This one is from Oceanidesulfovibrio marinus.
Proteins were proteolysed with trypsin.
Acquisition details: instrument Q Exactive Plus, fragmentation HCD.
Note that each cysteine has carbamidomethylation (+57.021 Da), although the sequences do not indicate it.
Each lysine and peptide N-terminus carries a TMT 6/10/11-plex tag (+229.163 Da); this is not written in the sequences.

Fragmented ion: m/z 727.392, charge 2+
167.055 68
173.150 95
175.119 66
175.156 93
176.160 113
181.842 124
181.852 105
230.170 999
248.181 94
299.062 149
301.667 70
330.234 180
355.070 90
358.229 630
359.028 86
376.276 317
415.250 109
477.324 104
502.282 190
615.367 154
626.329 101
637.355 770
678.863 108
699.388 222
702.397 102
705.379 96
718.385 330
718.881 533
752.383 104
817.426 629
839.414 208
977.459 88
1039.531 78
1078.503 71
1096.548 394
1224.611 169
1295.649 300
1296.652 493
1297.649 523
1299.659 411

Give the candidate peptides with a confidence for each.
- QGSLSDCTK 99%

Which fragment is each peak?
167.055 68 n/a
173.150 95 n/a
175.119 66 n/a
175.156 93 n/a
176.160 113 n/a
181.842 124 n/a
181.852 105 n/a
230.170 999 tag ion
248.181 94 n/a
299.062 149 n/a
301.667 70 n/a
330.234 180 a1
355.070 90 n/a
358.229 630 b1
359.028 86 n/a
376.276 317 y1
415.250 109 b2
477.324 104 y2
502.282 190 b3
615.367 154 b4
626.329 101 n/a
637.355 770 y3
678.863 108 n/a
699.388 222 n/a
702.397 102 b5
705.379 96 n/a
718.385 330 precursor-H2O^2+
718.881 533 precursor-NH3^2+
752.383 104 y4
817.426 629 b6
839.414 208 y5
977.459 88 b7
1039.531 78 y7
1078.503 71 b8
1096.548 394 y8
1224.611 169 n/a
1295.649 300 n/a
1296.652 493 n/a
1297.649 523 n/a
1299.659 411 n/a

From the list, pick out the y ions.
y1, y2, y3, y4, y5, y7 and y8.

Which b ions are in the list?
b1, b2, b3, b4, b5, b6, b7 and b8.

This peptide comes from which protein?
Nitroreductase family protein (E8L03_16535, A0ABX6NIN8), residues 63 to 71 (not unique: other genes encoding it, 1).

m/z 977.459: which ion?
m/z 977.459 is assigned as b7, that is, the first 7 residues (QGSLSDC), charge 1+.